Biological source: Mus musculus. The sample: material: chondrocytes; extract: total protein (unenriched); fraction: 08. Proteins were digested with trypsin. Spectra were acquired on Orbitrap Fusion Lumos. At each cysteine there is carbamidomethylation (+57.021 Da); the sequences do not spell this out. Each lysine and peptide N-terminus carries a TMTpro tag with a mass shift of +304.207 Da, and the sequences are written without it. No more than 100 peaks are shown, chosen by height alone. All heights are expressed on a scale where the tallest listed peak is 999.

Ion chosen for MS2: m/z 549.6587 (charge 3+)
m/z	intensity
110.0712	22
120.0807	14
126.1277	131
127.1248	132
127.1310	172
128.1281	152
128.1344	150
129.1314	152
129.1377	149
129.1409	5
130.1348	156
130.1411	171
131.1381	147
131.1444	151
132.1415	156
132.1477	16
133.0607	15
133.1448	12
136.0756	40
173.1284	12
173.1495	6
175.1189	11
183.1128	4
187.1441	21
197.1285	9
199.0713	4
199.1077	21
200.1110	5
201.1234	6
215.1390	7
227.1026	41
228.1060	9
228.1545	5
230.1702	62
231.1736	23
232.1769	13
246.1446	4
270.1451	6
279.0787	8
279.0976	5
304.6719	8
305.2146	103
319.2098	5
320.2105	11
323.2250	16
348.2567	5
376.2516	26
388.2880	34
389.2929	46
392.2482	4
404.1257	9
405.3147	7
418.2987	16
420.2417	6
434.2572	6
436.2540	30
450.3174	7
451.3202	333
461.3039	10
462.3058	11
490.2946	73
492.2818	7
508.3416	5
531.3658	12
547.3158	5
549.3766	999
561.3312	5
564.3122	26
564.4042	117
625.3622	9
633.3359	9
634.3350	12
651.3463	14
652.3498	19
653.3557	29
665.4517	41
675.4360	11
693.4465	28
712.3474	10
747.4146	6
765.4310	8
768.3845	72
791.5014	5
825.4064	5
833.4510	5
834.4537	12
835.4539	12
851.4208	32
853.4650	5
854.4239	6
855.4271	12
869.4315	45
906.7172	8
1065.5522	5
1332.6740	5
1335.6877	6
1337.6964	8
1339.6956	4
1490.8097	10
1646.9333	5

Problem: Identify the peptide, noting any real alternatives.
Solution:
1) ANYDTLTLK | 99%

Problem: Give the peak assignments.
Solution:
* 126.13 = tag reporter
* 127.12 = tag reporter
* 127.13 = tag reporter
* 128.13 = tag reporter
* 128.13 = tag reporter
* 129.13 = tag reporter
* 129.14 = tag reporter
* 129.14 = tag reporter
* 130.13 = tag reporter
* 130.14 = tag reporter
* 131.14 = tag reporter
* 131.14 = tag reporter
* 132.14 = tag reporter
* 132.15 = tag reporter
* 133.14 = tag reporter
* 136.08 = imm(Y)
* 187.14 = TL-CO internal
* 197.13 = TL-H2O internal
* 215.14 = TL internal
* 279.10 = YD internal
* 305.21 = intact tag
* 348.26 = a(1)
* 376.25 = b(1)
* 451.32 = y(1)
* 490.29 = b(2)
* 564.40 = y(2)
* 625.36 = a(3)
* 653.36 = b(3)
* 665.45 = y(3)
* 768.38 = b(4)
* 851.42 = b(5)-H2O
* 869.43 = b(5)
* 1065.55 = b(7)-H2O